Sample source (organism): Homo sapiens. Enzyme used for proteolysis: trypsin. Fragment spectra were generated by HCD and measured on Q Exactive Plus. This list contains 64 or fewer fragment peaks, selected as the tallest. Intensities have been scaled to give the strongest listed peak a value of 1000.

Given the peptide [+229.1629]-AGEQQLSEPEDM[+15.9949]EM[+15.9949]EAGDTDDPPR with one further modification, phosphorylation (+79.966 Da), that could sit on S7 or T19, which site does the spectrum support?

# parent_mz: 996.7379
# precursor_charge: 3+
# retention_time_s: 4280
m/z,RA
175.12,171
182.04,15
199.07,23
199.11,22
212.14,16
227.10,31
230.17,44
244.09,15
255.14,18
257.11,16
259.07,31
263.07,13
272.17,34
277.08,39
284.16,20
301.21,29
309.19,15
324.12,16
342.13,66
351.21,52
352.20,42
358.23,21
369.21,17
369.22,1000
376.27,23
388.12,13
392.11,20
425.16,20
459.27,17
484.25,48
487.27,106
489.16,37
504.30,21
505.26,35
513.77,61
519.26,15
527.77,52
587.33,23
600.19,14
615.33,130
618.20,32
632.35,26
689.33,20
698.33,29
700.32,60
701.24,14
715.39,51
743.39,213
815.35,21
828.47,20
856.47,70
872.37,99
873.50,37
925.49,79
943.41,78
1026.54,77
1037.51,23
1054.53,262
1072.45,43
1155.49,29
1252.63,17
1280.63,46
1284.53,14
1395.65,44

The modification is located at S7, i.e. [+229.1629]-AGEQQLS[+79.9663]EPEDM[+15.9949]EM[+15.9949]EAGDTDDPPR. ion(s): y6 at 700.32, y8 at 872.37 and y9 at 943.41 | fits: S7 | does not fit: T19.

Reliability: firm
Peak labels: y1 = 175.12, internal EP-CO = 199.11, internal EP = 227.10, whole tag = 230.17, internal AGD = 244.09, y2-NH3 = 255.14, internal M[+15.9949]E-H2O = 259.07, internal DM[+15.9949] = 263.07, y2 = 272.17, internal M[+15.9949]E = 277.08, b1 = 301.21, internal PED-H2O = 324.12, internal PED = 342.13, y3-H2O = 351.21, y3-NH3 = 352.20, b2 = 358.23, y3 = 369.22, internal EDM[+15.9949] = 392.11, internal DDPP = 425.16, a3 = 459.27, y4 = 484.25, b3 = 487.27, internal PEDM[+15.9949] = 489.16, a4 = 587.33, b4 = 615.33, internal PEDM[+15.9949]E = 618.20, y6 = 700.32, a5 = 715.39, b5 = 743.39, y7 = 815.35, a6 = 828.47, b6 = 856.47, y8 = 872.37, b7-H3PO4 = 925.49, y9 = 943.41, b8-H3PO4 = 1054.53, y10 = 1072.45, y11-CH4SO = 1155.49, b10-H3PO4 = 1280.63, y12-CH4SO = 1284.53, b11-H3PO4 = 1395.65